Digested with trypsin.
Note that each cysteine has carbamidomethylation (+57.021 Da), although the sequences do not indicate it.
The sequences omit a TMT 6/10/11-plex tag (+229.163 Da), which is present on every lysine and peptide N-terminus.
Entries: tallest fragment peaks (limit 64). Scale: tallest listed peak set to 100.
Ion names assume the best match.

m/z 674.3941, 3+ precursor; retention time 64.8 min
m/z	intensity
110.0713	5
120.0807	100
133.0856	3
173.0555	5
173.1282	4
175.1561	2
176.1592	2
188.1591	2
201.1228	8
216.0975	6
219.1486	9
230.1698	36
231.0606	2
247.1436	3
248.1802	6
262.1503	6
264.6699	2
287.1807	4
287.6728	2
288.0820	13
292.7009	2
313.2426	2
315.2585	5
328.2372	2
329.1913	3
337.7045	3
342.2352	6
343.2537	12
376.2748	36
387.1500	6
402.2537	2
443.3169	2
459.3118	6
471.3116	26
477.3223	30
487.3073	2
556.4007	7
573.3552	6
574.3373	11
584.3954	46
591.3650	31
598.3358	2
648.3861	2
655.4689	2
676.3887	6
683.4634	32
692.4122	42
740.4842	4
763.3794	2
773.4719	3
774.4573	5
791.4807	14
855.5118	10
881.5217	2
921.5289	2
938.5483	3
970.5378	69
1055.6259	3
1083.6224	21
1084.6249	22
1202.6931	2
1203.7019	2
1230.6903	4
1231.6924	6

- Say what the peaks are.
  - 376.2748: y1 +K
- 477.3223: y2 +T
- 591.3650: y3 +N
- 692.4122: y4 +T
- 791.4807: y5 +V
- 938.5483: y6 +F
- 343.2537: b1 +I
- 471.3116: b2 +Q
- 584.3954: b3 +L
- 683.4634: b4 +V
- 740.4842: b5 +G
- 855.5118: b6 +D
- 970.5378: b7 +D
- 1083.6224: b8 +L
- 1230.6903: b9 +F
- 459.3118: y2-H2O
- 573.3552: y3-H2O
- 574.3373: y3-NH3
- 287.1807: y3-H2O++
- 287.6728: y3-NH3++
- 337.7045: y4-H2O++
- 773.4719: y5-H2O
- 774.4573: y5-NH3
- 921.5289: y6-NH3
- 315.2585: a1
- 443.3169: a2
- 556.4007: a3
- 655.4689: a4
- 1055.6259: a8
- 1202.6931: a9
- 173.0555: int. GD
- 173.1282: int. VT-CO
- 201.1228: int. VT
- 216.0975: int. TN
- 219.1486: int. FV-CO
- 231.0606: int. DD
- 247.1436: int. FV
- 288.0820: int. GDD
- 387.1500: int. VGDD
- 120.0807: imm. F
- 230.1698: tag ion
- 1084.6249: b8 iso1
- 1203.7019: a9 iso1
- 1231.6924: b9 iso1

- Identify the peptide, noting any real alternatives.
  IQLVGDDLFVTNTK - 0.99

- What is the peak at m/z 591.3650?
  That peak, m/z 591.3650, is y3: the last 3 residues (NTK), charge 1+.

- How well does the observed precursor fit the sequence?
  The mass error is -0.3 ppm, as the calculated m/z is 674.3943.

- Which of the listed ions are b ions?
  b1, b2, b3, b4, b5, b6, b7, b8 and b9.